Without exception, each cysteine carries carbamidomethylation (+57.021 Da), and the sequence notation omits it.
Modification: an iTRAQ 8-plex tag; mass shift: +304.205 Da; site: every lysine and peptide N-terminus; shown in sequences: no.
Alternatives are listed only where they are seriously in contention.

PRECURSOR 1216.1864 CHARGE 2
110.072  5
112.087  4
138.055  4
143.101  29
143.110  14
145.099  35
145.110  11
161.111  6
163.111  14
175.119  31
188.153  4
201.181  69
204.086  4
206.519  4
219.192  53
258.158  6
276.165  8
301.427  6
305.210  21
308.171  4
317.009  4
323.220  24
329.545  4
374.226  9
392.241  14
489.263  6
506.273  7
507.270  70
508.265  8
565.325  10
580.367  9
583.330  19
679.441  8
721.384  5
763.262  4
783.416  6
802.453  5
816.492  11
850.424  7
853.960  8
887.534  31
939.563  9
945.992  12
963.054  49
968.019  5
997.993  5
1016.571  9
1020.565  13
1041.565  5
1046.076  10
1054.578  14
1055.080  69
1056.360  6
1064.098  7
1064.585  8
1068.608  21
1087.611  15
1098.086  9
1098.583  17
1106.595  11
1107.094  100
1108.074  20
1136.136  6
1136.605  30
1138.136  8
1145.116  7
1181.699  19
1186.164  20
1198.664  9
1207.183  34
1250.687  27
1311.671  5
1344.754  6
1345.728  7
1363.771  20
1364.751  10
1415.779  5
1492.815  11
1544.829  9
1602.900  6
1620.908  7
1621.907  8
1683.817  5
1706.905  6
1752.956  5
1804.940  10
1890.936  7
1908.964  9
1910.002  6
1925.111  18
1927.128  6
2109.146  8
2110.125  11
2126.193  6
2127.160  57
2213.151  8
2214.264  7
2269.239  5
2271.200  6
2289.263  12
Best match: DSKELEEVVDEVK (prob. 15%) / SDKELEEVVDEVK (prob. 10%)
Marked peaks, assuming the first: 392.241 a1 | 489.263 b2-H2O | 507.270 b2 | 679.441 y3 | 939.563 b3 | 963.054 y11^2 | 1068.608 b4 | 1181.699 b5 | 1207.183 precursor-H2O^2 | 1250.687 y8 | 1345.728 y9-H2O | 1363.771 y9 | 1492.815 y10 | 1620.908 b9-NH3 | 1621.907 b9-NH3 M+1 | 1752.956 b10 | 1925.111 y11

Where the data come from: Taxon: Penaeus vannamei. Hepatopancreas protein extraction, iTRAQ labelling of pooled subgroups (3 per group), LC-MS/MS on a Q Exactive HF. The sample: material: hepatopancreas; treatment: white spot syndrome virus infection; time: 12 h post infection. Peptides were produced with trypsin as the protease. The instrument used was Q Exactive HF.